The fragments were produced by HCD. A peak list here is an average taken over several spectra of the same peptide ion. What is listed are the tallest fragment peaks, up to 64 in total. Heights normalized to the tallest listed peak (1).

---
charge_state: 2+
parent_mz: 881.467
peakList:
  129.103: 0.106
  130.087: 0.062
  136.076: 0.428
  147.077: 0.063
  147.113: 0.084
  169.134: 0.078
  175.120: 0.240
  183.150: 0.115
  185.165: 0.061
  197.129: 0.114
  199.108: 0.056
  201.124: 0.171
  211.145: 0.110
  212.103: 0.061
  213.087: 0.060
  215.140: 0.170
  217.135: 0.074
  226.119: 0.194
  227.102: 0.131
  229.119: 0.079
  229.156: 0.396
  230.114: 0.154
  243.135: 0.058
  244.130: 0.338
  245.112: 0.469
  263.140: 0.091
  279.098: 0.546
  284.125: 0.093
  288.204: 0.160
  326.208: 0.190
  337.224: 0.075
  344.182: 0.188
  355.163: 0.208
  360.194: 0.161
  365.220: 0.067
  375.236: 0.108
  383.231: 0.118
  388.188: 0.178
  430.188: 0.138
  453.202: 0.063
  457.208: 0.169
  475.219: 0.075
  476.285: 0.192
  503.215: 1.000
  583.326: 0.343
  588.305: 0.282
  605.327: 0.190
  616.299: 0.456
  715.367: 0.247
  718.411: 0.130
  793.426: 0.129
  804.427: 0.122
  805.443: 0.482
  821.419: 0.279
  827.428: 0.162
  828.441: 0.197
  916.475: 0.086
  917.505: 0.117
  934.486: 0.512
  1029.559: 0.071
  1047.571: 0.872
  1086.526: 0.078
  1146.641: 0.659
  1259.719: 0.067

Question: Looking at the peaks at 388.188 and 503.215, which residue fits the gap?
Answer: The gap comes to 115.027. The residue that fits is aspartate (D), residue mass 115.027.

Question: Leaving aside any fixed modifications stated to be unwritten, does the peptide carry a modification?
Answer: Yes, report cyclisation to pyroglutamate on E1.

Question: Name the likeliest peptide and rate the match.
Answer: E[-18.0106]IYDIVLESLETSLR
Certainty: secure

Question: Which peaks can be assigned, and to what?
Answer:
* 175.120 = y1
* 288.204 = y2
* 375.236 = y3
* 476.285 = y4
* 605.327 = y5
* 718.411 = y6
* 805.443 = y7
* 934.486 = y8
* 1047.571 = y9
* 1146.641 = y10
* 1259.719 = y11
* 388.188 = b3
* 503.215 = b4
* 616.299 = b5
* 715.367 = b6
* 588.305 = y5-NH3
* 916.475 = y8-H2O
* 1029.559 = y9-H2O
* 197.129 = a2
* 360.194 = a3
* 475.219 = a4
* 201.124 = int SL
* 215.140 = int LE-CO
* 229.119 = int DI
* 243.135 = int LE
* 279.098 = int YD
* 344.182 = int LET
* 136.076 = Imm-Y

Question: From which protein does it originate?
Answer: Xaa-Pro aminopeptidase (pepP, P15034), residues 289 to 303.

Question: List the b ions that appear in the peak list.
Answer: b3, b4, b5 and b6.

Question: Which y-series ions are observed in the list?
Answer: y1, y2, y3, y4, y5, y6, y7, y8, y9, y10 and y11.

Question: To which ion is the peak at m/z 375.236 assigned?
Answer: The signal at m/z 375.236 corresponds to y3, namely the last 3 residues (SLR), charge 1+.